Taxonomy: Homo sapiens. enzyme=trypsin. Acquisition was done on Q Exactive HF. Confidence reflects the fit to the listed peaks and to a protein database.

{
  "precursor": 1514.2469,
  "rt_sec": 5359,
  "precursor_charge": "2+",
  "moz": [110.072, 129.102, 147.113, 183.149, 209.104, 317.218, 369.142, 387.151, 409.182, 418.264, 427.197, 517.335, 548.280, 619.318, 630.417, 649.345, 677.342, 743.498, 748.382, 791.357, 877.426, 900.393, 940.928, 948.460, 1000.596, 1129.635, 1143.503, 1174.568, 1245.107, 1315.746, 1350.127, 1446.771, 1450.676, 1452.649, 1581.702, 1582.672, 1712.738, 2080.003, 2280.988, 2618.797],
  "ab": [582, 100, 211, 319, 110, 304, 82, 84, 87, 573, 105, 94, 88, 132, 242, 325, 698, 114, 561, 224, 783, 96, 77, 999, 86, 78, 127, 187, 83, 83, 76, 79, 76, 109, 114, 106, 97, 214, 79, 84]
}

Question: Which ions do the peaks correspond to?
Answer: 147.113 y1+ +K, 317.218 y3+ +GI, 418.264 y4+ +T, 517.335 y5+ +V, 630.417 y6+ +L, 743.498 y7+ +I, 1000.596 y9+ +QE, 1129.635 y10+ +E, 1315.746 y12+ +SV, 1446.771 y13+ +M, 2080.003 y18+, 427.197 b4+, 677.342 b6+ +IH, 748.382 b7+ +A, 877.426 b8+ +E, 948.460 b9+ +A, 1174.568 b11+ +PE, 1452.649 b13+ +FM, 1581.702 b14+ +E, 791.357 b14++, 1712.738 b15+ +M, 900.393 b16++ +S, 129.102 y1-H2O+, 409.182 b4-H2O+, 940.928 b17-H2O++, 649.345 a6+, 209.104 HA internal, 369.142 EQE-H2O internal, 387.151 EQE internal, 548.280 PIHAE internal, 619.318 PIHAEA internal, 110.072 imm H

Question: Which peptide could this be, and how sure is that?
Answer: [Gln->pyro-Glu]-QFAPIHAEAPEFMEMSVEQEILVTGIK
P(correct): 0.98
Other contenders: none

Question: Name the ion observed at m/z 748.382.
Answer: The signal at m/z 748.382 corresponds to b7+, namely the first 7 residues (QFAPIHA), charge 1+.

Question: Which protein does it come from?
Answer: ATP synthase F(1) complex subunit beta, mitochondrial (ATP5F1B, P06576), residues 162 to 188.

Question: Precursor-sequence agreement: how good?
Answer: Calculation gives m/z 1514.2457, hence an error of +0.8 ppm.

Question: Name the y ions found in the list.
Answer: y1, y3, y4, y5, y6, y7, y9, y10, y12, y13 and y18.